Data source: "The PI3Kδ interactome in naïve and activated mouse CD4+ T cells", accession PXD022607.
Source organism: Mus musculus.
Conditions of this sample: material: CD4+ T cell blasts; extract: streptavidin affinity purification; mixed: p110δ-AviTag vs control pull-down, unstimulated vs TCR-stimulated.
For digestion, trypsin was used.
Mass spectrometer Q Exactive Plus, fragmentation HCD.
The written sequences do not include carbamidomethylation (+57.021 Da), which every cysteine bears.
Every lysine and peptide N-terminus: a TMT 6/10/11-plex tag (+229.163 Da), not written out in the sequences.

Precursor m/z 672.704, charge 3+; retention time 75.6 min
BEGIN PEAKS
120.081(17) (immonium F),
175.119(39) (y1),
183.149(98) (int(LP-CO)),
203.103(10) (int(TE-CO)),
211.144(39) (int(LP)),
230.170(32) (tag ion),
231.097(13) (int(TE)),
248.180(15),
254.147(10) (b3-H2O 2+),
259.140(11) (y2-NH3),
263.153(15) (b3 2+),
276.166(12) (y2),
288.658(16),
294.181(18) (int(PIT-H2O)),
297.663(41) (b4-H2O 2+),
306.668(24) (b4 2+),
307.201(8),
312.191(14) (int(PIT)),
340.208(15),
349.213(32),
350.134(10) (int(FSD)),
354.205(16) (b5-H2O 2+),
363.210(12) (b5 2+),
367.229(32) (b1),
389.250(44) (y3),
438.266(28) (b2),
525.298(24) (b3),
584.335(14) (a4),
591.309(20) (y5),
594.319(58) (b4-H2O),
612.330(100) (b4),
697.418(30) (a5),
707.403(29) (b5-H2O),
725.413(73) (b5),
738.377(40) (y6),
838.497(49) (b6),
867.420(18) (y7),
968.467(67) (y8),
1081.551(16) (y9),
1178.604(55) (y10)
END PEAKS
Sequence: HASSILPITEFSDITR
Chance of being right: 99%
Mods: only the fixed ones | Molecular formula: C87[13C]4H147N22[15N]O28 | Calculated mass: 2015.0890 Da | Explained intensity: 93% | Backbone bonds with an ion: 14 of 15 | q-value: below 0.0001 | Species: Mus musculus | Measured neutral mass: 2015.090 Da